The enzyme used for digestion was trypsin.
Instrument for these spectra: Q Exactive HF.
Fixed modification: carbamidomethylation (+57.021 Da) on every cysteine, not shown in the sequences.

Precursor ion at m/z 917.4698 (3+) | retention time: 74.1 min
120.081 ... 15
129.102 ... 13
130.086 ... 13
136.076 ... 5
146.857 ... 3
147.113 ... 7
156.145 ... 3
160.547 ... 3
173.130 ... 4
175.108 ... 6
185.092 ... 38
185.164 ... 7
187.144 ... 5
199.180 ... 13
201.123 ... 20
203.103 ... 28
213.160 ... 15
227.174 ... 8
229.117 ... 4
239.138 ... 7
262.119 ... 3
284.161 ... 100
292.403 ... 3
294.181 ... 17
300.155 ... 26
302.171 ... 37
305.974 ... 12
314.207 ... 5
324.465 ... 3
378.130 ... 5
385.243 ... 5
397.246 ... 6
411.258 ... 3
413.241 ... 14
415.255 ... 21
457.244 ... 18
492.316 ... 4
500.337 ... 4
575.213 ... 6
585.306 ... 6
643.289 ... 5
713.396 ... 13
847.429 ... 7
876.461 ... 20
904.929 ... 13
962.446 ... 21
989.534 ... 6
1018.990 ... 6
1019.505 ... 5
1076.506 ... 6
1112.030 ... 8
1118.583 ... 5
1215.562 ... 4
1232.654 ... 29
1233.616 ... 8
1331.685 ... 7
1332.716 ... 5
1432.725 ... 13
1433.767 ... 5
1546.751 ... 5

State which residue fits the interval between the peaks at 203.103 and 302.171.
The residue mass of valine (V) is 99.068, which matches the gap of 99.068.

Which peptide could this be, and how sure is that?
TTVLLADIN(deam)DFNTVNEIYKQYFK (fairly high, 90%)

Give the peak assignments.
- y1, 147.11
- y2, 294.18
- y3, 457.24
- y4, 585.31
- y5, 713.40
- y6, 876.46
- y7, 989.53
- y8, 1118.58
- y9, 1232.65
- y10, 1331.69
- y11, 1432.73
- y13++, 847.43
- y14++, 904.93
- y15++, 962.45
- y16++, 1018.99
- y17++, 1076.51
- y18++, 1112.03
- b2, 203.10
- b3, 302.17
- b4, 415.26
- y1-H2O, 129.10
- y1-NH3, 130.09
- b2-H2O, 185.09
- b3-H2O, 284.16
- b4-H2O, 397.25
- a2, 175.11
- int(TV-CO), 173.13
- int(VL-CO), 185.16
- int(LL-CO), 199.18
- int(TV), 201.12
- int(VL), 213.16
- int(LL), 227.17
- int(DI), 229.12
- int(FN), 262.12
- int(LAD), 300.16
- int(TVL), 314.21
- int(N(deam)DF), 378.13
- int(LLAD), 413.24
- immonium F, 120.08
- immonium Y, 136.08

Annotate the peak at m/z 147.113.
Ion y1 is the peak at m/z 147.113: the last residue (K), charge 1+.